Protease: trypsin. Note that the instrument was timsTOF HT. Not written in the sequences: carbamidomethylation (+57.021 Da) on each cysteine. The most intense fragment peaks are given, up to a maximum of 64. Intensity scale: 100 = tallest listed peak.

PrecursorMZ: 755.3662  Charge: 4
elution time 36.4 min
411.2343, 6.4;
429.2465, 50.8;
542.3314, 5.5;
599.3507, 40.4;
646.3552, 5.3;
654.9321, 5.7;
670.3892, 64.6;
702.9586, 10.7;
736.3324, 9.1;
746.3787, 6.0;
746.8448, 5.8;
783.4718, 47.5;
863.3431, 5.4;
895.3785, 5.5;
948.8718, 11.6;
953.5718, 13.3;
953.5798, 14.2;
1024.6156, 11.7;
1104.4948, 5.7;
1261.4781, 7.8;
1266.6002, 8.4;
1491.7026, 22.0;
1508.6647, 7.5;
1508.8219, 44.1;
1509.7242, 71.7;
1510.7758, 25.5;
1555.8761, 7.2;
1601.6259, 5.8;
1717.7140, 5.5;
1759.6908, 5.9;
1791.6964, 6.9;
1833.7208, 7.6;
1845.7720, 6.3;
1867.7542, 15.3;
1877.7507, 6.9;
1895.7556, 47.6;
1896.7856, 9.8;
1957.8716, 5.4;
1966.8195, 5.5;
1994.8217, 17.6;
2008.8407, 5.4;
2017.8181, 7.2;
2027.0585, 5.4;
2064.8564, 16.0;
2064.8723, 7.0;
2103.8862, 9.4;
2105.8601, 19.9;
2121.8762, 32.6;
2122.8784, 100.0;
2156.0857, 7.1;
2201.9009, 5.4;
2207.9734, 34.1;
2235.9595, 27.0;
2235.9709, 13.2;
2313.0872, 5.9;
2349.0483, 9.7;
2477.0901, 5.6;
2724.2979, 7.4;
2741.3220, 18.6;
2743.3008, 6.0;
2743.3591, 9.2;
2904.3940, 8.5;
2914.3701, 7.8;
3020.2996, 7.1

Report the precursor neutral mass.
The expression (m/z − 1.00728) × 4 evaluates to 3017.436 Da.

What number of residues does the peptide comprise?
The peptide has 29 residues.

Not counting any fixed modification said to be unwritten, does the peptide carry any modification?
Nope.

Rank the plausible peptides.
1. NYGNNHYEGPDAMHGTHVAGIIAGLPQGK (0.99)

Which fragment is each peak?
y4-H2O (411.23), y4 (429.25), y5 (542.33), y6 (599.35), y7 (670.39), y8 (783.47), b7 (863.34), y10 (953.58), y11 (1024.62), b11 (1261.48), prec^2 (1509.72), y16 (1555.88), a17 (1867.75), b17-H2O (1877.75), b17 (1895.76), a18 (1966.82), b18 (1994.82), y21 (2027.06), b20-NH3 (2105.86), b20 (2122.88), y22 (2156.09), a21 (2207.97), b21 (2235.96), b22 (2349.05), b24 (2477.09), y27-NH3 (2724.30), y27 (2741.32), y28 (2904.39)

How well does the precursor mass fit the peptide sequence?
Calculation gives m/z 755.3623, hence an error of +5.1 ppm.